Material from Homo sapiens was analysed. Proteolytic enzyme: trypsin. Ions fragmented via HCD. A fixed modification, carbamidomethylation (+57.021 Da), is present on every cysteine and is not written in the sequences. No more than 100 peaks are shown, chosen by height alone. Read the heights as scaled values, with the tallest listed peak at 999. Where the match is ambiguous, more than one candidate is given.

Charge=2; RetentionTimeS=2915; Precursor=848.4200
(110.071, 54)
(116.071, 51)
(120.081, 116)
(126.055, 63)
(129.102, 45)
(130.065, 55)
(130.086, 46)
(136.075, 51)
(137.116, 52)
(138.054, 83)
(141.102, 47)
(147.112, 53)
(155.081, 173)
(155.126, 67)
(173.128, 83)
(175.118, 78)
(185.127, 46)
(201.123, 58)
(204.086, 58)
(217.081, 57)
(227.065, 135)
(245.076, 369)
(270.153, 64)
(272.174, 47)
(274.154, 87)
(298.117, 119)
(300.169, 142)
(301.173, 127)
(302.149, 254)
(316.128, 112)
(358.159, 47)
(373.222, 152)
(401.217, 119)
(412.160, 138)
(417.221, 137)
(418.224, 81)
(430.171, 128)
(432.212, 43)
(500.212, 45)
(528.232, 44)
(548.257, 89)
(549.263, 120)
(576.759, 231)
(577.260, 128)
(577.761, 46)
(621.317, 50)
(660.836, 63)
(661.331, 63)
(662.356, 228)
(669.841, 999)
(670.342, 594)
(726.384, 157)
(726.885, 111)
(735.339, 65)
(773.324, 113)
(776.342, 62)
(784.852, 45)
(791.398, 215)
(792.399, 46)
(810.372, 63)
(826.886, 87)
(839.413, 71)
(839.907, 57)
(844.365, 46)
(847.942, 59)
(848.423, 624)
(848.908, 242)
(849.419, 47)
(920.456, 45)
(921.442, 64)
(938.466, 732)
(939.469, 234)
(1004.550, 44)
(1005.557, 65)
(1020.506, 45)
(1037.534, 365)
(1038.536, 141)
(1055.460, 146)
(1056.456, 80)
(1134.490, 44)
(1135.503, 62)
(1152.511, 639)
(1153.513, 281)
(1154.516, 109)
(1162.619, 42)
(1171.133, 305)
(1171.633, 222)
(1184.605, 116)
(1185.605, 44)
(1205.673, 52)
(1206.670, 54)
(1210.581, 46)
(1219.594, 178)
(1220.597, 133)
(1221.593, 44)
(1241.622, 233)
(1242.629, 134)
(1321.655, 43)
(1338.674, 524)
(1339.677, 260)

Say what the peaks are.
147.112: y1 +K
662.356: y6
791.398: y7 +E
938.466: y8 +F
1037.534: y9 +V
1184.605: y10 +F
1241.622: y11 +G
621.317: y11(2+)
1338.674: y12 +P
669.841: y12(2+)
726.384: y13(2+) +L
245.076: b2 +ED
358.159: b3 +L
129.102: y1-H2O
130.086: y1-NH3
920.456: y8-H2O
921.442: y8-NH3
1020.506: y9-NH3
1321.655: y12-NH3
660.836: y12-H2O(2+)
227.065: b2-H2O
217.081: a2
839.413: precursor-H2O(2+)
848.423: precursor(2+)
155.081: PG internal
302.149: PGF internal
401.217: PGFV internal
120.081: imm(F)
661.331: y12-H2O(2+)+i
670.342: y12(2+)+i
726.885: y13(2+)+i
792.399: y7+i
839.907: precursor-H2O(2+)+i
939.469: y8+i
1038.536: y9+i
1185.605: y10+i
1242.629: y11+i
1339.677: y12+i

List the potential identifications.
EDLPGFVFESNRGTK
Match confidence: 99%

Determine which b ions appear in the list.
b2 and b3.

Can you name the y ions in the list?
y1, y6, y7, y8, y9, y10, y11, y12 and y13.

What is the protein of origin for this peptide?
E3 ubiquitin-protein ligase HECTD1 (HECTD1, Q9ULT8), residues 783 to 797.

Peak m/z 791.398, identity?
The ion y7 accounts for m/z 791.398: the last 7 residues (ESNRGTK), charge 1+.